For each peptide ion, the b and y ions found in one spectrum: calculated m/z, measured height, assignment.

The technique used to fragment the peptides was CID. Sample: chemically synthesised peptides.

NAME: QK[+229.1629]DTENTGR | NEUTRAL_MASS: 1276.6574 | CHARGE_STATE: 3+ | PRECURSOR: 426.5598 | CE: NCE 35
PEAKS
(175.119,3) "y1+",
(224.119,6) "y4++",
(232.140,19) "y2+",
(243.666,19) "b2++",
(288.640,3) "y5++",
(301.179,25) "b3++",
(333.188,47) "y3+",
(339.164,16) "y6++",
(351.703,31) "b4++",
(396.678,28) "y7++",
(416.224,75) "b5++",
(447.231,100) "y4+",
(473.246,6) "b6++",
(486.324,22) "b2+",
(575.307,12) "y8++",
(576.274,41) "y5+",
(601.351,6) "b3+",
(677.321,19) "y6+",
(792.348,16) "y7+"
//

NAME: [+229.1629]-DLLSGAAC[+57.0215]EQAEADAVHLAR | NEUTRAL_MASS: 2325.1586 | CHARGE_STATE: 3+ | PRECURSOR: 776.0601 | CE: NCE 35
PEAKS
(246.156,6) "y2+",
(248.653,11) "y4++",
(298.187,2) "y5++",
(345.197,10) "b1+",
(359.240,19) "y3+",
(426.738,10) "y8++",
(458.281,18) "b2+",
(496.299,76) "y4+",
(526.778,14) "y10++",
(571.365,46) "b3+",
(590.807,5) "y11++",
(595.367,32) "y5+",
(655.328,2) "y12++",
(658.397,30) "b4+",
(666.405,54) "y6+",
(715.419,42) "b5+",
(735.344,12) "y13++",
(781.432,44) "y7+",
(786.456,63) "b6+",
(806.381,11) "y15++",
(834.892,12) "y16++",
(852.469,71) "y8+",
(857.493,100) "b7+",
(878.408,8) "y17++",
(934.950,9) "y18++",
(981.511,84) "y9+",
(984.470,33) "b17++",
(991.492,13) "y19++",
(1017.524,38) "b8+",
(1041.012,24) "b18++",
(1052.548,56) "y10+",
(1076.531,49) "b19++",
(1146.566,29) "b9+",
(1180.607,17) "y11+",
(1274.625,21) "b10+",
(1309.650,8) "y12+",
(1345.662,9) "b11+",
(1469.680,2) "y13+",
(1474.704,5) "b12+",
(1545.742,1) "b13+",
(1660.769,5) "b14+",
(1731.806,1) "b15+",
(1830.874,3) "b16+"
//

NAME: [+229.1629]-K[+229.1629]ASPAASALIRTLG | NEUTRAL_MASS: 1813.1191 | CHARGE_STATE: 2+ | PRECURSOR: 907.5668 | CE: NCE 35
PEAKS
(446.272,7) "y4+",
(536.332,22) "b7++",
(559.356,20) "y5+",
(571.850,47) "b8++",
(587.428,60) "b1+",
(614.356,5) "y13++",
(628.392,40) "b9++",
(658.465,18) "b2+",
(672.440,10) "y6+",
(684.934,28) "b10++",
(743.477,7) "y7+",
(745.497,23) "b3+",
(762.985,33) "b11++",
(813.509,32) "b12++",
(830.509,22) "y8+",
(842.550,3) "b4+",
(870.051,100) "b13++",
(913.587,5) "b5+",
(972.584,2) "y10+",
(984.624,10) "b6+",
(1069.636,42) "y11+",
(1071.656,10) "b7+",
(1142.693,13) "b8+",
(1156.668,32) "y12+",
(1227.706,58) "y13+",
(1255.777,17) "b9+",
(1368.861,10) "b10+"
//

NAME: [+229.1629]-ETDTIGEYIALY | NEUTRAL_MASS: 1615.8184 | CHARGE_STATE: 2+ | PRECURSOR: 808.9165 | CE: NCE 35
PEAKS
(295.165,20) "y2+",
(366.202,20) "y3+",
(642.350,40) "y5+",
(789.419,40) "b5+",
(975.483,100) "b7+",
(1138.547,60) "b8+",
(1251.631,80) "b9+",
(1322.668,80) "b10+"
//

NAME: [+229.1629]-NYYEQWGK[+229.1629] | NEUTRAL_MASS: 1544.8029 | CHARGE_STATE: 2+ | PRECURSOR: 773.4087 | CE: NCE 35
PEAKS
(344.213,42) "b1+",
(376.276,49) "y1+",
(433.297,89) "y2+",
(507.276,72) "b2+",
(601.806,7) "y7++",
(619.377,94) "y3+",
(670.340,60) "b3+",
(747.435,89) "y4+",
(799.382,100) "b4+",
(876.478,82) "y5+",
(927.441,68) "b5+",
(1039.541,90) "y6+",
(1113.520,53) "b6+",
(1170.542,36) "b7+",
(1202.604,58) "y7+"
//

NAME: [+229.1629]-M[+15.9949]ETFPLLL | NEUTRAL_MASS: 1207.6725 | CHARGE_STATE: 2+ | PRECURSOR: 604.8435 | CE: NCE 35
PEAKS
(245.186,14) "y2+",
(455.323,82) "y4+",
(754.364,100) "b4+",
(964.501,73) "b6+"
//

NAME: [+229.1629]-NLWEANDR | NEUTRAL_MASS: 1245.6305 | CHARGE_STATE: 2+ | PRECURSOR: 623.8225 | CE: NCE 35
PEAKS
(175.119,3) "y1+",
(290.146,3) "y2+",
(344.213,46) "b1+",
(404.189,3) "y3+",
(457.297,42) "b2+",
(475.226,97) "y4+",
(604.269,10) "y5+",
(643.377,40) "b3+",
(772.419,100) "b4+",
(790.348,40) "y6+",
(843.456,25) "b5+",
(903.432,25) "y7+",
(957.499,13) "b6+",
(1072.526,86) "b7+"
//

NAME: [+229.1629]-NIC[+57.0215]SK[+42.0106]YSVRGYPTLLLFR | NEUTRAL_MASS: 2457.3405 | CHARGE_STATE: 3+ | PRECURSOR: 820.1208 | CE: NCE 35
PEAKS
(322.187,3) "y2+",
(331.223,2) "y5++",
(344.213,16) "b1+",
(430.274,4) "y7++",
(435.271,2) "y3+",
(457.297,12) "b2+",
(511.805,6) "y8++",
(519.268,3) "b6++",
(540.316,4) "y9++",
(548.355,6) "y4+",
(562.784,3) "b7++",
(612.318,2) "b8++",
(617.328,13) "b3+",
(618.367,8) "y10++",
(661.440,7) "y5+",
(667.901,5) "y11++",
(690.369,32) "b9++",
(704.360,7) "b4+",
(711.417,6) "y12++",
(718.880,8) "b10++",
(762.487,6) "y6+",
(792.948,28) "y13++",
(800.411,31) "b11++",
(848.938,2) "b12++",
(859.540,42) "y7+",
(874.465,19) "b5+",
(878.001,11) "y14++",
(899.461,30) "b13++",
(921.517,14) "y15++",
(956.003,80) "b14++",
(1001.533,43) "y16++",
(1012.545,100) "b15++",
(1022.603,5) "y8+",
(1037.529,15) "b6+",
(1058.075,42) "y17++",
(1069.088,79) "b16++",
(1079.625,43) "y9+",
(1124.561,9) "b7+",
(1142.622,39) "b17++",
(1223.629,3) "b8+",
(1584.890,2) "y13+",
(1599.815,2) "b11+"
//